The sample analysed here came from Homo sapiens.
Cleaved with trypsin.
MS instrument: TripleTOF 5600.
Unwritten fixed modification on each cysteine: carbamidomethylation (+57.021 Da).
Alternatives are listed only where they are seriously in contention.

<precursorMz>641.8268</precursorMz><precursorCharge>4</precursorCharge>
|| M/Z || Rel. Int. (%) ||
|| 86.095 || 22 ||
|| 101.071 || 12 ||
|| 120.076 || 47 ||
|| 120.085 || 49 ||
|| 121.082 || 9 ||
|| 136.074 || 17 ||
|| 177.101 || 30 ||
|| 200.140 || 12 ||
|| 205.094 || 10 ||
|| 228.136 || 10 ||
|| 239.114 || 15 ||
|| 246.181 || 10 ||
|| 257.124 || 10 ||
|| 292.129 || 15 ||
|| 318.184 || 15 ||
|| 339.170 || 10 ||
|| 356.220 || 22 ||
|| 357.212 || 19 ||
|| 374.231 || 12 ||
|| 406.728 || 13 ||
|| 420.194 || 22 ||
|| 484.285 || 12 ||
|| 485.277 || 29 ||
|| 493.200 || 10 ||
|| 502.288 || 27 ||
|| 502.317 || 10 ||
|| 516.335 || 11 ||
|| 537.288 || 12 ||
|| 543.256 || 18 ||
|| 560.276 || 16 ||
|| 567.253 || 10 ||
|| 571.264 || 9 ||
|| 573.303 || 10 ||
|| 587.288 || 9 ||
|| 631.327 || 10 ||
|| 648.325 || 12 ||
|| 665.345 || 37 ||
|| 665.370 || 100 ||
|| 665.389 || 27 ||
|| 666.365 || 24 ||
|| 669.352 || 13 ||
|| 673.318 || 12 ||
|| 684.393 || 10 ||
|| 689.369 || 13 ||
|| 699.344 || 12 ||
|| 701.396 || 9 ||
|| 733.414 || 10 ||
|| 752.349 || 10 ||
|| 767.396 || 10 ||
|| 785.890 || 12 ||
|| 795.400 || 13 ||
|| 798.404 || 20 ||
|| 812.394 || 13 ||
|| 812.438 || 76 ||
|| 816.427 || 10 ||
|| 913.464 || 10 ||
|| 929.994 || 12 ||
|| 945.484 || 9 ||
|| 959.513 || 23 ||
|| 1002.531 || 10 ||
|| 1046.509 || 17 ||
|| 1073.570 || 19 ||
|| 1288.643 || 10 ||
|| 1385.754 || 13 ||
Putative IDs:
1) GFLNQFTEDKPTLNFFYQQVK [fairly confident, 90%]
Precursor error: +1.3 ppm
Intensity explained: 48%
Bonds covered: 8 of 20
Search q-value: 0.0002
Organism: Homo sapiens
Residues whose order the peaks leave open: G1-F2, N4-Q5, F6-L13, Y17-Q19, V20-K21
Assigned peaks: L/I immonium (86.10), Q immonium (101.07), F immonium (120.09), Y immonium (136.07), a2 (177.10), b2 (205.09), y2 (246.18), b3 (318.18), y3-NH3 (357.21), y6 2+ (406.73), internal YQQ (420.19), y4-NH3 (485.28), internal FTED (493.20), y8 2+ (537.29), b5-NH3 (543.26), b5 (560.28), y5-NH3 (648.33), y5 (665.37), y6-NH3 (795.40), y6 (812.44), y7 (959.51), y8 (1073.57)